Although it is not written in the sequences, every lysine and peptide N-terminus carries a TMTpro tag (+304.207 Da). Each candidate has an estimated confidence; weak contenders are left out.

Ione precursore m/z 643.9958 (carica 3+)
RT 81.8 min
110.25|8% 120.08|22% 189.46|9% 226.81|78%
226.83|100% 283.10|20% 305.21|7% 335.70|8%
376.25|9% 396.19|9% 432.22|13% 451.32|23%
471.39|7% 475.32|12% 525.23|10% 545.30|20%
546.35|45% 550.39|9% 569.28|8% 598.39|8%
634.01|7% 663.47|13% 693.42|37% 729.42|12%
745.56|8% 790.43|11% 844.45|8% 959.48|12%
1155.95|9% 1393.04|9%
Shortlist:
* AVAFMM(+15.99)DDALLAGER (prob. 55%)
* AVAFM(+15.99)MDDALLAGER (prob. 45%)
The site of the modification is ambiguous.
Observed mass: 1928.966 Da
Fragment ions (best match):
110.25|8%(none) 120.08|22%(immonium F) 189.46|9%(none) 226.81|78%(none)
226.83|100%(none) 283.10|20%(none) 305.21|7%(cleaved tag) 335.70|8%(none)
376.25|9%(b1) 396.19|9%(none) 432.22|13%(y4) 451.32|23%(none)
471.39|7%(none) 475.32|12%(b2) 525.23|10%(none) 545.30|20%(y5)
546.35|45%(b3) 550.39|9%(none) 569.28|8%(none) 598.39|8%(none)
634.01|7%(none) 663.47|13%(none) 693.42|37%(b4) 729.42|12%(y7)
745.56|8%(none) 790.43|11%(none) 844.45|8%(y8) 959.48|12%(y9)
1155.95|9%(none) 1393.04|9%(none)

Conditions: Digestion was done with trypsin. The peptides were measured on Orbitrap Fusion Lumos.